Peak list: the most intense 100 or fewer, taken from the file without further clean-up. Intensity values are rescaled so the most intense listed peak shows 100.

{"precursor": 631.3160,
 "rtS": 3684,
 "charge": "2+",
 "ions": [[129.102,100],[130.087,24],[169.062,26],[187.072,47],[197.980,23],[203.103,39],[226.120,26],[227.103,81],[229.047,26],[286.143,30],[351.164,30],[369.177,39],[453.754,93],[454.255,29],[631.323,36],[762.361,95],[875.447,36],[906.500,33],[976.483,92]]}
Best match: EGVTIDDGEKAK 0.90
Error: -1.8 ppm
Explained intensity: 54%
From protein: Endoplasmin homolog (enpl-1, Q22235)
Organism: Caenorhabditis elegans
Observed mass: 1260.617 Da
Residues the ladder does not order: E1-G2, D6-K12
Peak annotations: 762.361 = y7; 875.447 = y8; 976.483 = y9; 187.072 = b2; 286.143 = b3; 129.102 = y1-H2O; 130.087 = y1-NH3; 169.062 = b2-H2O; 369.177 = b4-H2O

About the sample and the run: Sample organism: Caenorhabditis elegans. Recorded for this sample: material: whole animals, neuronal proteins labelled by TurboID; genotype: pkc-1(nj3) loss of function; pan-neuronal TurboID; time: young adult; extract: streptavidin-enriched proteins, total peptides. The digestion used trypsin. Instrument used: Q Exactive HF. Fragmentation used: HCD.